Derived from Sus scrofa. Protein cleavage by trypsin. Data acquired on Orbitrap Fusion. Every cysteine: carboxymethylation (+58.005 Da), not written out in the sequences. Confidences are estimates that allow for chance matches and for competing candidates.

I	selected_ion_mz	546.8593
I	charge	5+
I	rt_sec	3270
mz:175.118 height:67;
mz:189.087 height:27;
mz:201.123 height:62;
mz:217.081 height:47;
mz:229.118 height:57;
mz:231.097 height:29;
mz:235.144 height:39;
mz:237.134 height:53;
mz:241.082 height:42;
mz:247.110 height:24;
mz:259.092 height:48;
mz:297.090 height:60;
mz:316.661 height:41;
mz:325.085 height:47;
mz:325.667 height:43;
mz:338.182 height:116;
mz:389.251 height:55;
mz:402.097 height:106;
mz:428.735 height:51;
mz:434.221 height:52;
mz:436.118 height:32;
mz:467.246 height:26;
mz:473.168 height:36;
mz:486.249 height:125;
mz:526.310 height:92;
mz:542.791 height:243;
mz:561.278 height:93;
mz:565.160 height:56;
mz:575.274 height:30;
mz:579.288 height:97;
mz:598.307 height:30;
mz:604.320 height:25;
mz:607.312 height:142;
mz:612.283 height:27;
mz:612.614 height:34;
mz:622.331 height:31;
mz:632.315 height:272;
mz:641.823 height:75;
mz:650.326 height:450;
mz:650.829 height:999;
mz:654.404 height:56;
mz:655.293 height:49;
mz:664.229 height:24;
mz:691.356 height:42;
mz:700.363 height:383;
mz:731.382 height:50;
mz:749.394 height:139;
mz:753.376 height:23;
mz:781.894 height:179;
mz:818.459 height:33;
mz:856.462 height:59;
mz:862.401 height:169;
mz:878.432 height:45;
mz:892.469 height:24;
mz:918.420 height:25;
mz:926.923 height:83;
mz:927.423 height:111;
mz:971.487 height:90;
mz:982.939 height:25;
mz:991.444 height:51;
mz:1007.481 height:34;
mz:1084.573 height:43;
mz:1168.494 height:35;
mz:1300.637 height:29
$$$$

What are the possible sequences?
#1 VHTPSGAVEECYVSELDSDKHTIR, 0.99

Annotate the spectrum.
y1 at 175.118, SE-CO internal at 189.087, VE-CO internal at 201.123, SE internal at 217.081, VE internal at 229.118, EE-CO internal at 231.097, b2 at 237.134, EE-H2O internal at 241.082, EE internal at 259.092, CY-CO internal at 297.090, b7-H2O 2+ at 316.661, CY internal at 325.085, b7 2+ at 325.667, b3 at 338.182, y3 at 389.251, y7 2+ at 428.735, y11 3+ at 434.221, y12 3+ at 467.246, y8 2+ at 486.249, y4 at 526.310, y9 2+ at 542.791, b6-H2O at 561.278, y14 3+ at 575.274, b6 at 579.288, y10-H2O 2+ at 598.307, y10 2+ at 607.312, a7 at 622.331, b7-H2O at 632.315, y11-H2O 2+ at 641.823, b7 at 650.326, y11 2+ at 650.829, y5 at 654.404, y12-H2O 2+ at 691.356, y12 2+ at 700.363, b8-H2O at 731.382, b8 at 749.394, y13 2+ at 781.894, y7 at 856.462, y14 2+ at 862.401, b9 at 878.432, y15 2+ at 926.923, y15 2+ iso1 at 927.423, y8 at 971.487, y16-NH3 2+ at 982.939, y16 2+ at 991.444, b10 at 1007.481, y9 at 1084.573, b11 at 1168.494

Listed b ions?
b2, b3, b6, b7, b8, b9, b10 and b11.

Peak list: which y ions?
y1, y3, y4, y5, y7, y8, y9, y10, y11, y12, y13, y14, y15 and y16.

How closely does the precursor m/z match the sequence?
We calculate m/z 546.8593, so the error is -0.1 ppm.

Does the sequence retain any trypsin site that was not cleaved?
1 missed: after K20.